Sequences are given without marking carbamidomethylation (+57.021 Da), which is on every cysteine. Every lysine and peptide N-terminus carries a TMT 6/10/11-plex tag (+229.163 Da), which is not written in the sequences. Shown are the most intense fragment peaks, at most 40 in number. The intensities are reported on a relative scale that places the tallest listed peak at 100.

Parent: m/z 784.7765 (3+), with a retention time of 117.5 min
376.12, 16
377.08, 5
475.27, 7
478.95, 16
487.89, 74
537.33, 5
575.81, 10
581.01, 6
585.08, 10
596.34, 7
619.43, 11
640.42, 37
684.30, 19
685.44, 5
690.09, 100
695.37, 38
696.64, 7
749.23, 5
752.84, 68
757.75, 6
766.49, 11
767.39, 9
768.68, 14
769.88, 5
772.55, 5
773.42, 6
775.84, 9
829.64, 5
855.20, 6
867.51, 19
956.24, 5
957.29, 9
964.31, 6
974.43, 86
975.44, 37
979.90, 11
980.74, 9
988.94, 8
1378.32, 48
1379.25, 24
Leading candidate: GPIVVPTAGEEVPGNSGSVK, 90%
Mods: only the fixed ones
Bonds covered: 9 of 19
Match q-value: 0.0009
Protein: Cytosolic carboxypeptidase 1 (Agtpbp1, Q641K1)
Position in protein: 454-473
Stretches of unproven order: G1-V4, P6-A8, G9-E10, P13-S16, G17-S18
Identified fragments: y1 376.12 | y1 iso1 377.08 | y2 475.27 | y8(2+) 487.89 | y9(2+) 537.33 | b10(2+) 575.81 | b4 596.34 | y4 619.43 | b11(2+) 640.42 | b12(2+) 690.09 | b5 695.37 | b14-H2O(2+) 757.75 | y15(2+) 829.64 | b16(2+) 867.51 | b8 964.31 | y8 974.43 | y8 iso1 975.44 | b19-H2O(2+) 979.90 | b19(2+) 988.94

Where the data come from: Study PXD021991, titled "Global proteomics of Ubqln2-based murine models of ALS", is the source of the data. Species in the dataset: Homo sapiens and Mus musculus. Sample conditions: material: hippocampus; tmt channels: Ubqln2 knockout and wild type littermates mixed; method: TMT10-plex SPS-MS3, Orbitrap Fusion; fraction: 6. Digested with trypsin. Peptides were fragmented with CID. Fragment masses are of low resolution, good to about 0.5 m/z.